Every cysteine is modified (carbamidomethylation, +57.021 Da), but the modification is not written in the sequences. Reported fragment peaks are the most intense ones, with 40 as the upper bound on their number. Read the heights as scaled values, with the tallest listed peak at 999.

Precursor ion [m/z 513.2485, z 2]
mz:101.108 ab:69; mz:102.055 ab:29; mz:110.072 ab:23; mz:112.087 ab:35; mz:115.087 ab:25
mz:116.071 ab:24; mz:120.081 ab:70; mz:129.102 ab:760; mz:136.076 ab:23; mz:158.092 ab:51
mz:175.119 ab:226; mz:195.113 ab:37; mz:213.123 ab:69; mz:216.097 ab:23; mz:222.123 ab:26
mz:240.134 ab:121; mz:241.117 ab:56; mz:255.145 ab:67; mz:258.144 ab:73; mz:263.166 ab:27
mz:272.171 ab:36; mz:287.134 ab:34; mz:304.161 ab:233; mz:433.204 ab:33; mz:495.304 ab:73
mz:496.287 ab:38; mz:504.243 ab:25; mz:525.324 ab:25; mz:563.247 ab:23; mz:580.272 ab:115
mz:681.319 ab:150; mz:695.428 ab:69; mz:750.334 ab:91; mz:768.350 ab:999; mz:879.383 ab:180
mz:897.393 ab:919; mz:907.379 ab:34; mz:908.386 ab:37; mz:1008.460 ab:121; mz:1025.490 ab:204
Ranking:
  KESTFEER	secure
PTMs: none | Formula: C43H68N12O17 | Intensity explained: 71% | Cleavages seen: 7 of 7 | Source protein: Heparanase (HPSE, Q9Y251)
What each peak is:
101.108	a1
102.055	immonium E
112.087	immonium R-17
120.081	immonium F
158.092	y1-17
175.119	y1
240.134	b2-18
241.117	b2-17
258.144	b2
287.134	y2-17
304.161	y2
433.204	y3
504.243	precursor-18^2+
563.247	y4-17
580.272	y4
681.319	y5
750.334	y6-18
768.350	y6
879.383	y7-18
897.393	y7
1025.490	precursor

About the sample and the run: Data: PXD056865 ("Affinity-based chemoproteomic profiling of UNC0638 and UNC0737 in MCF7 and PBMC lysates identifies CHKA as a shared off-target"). Sample origin: Homo sapiens. Peptides were produced with trypsin as the protease. Tandem mass spectra were obtained on Q Exactive. Peaks come from MaxQuant's processed lists, in which most multiply charged fragments are given as 1+.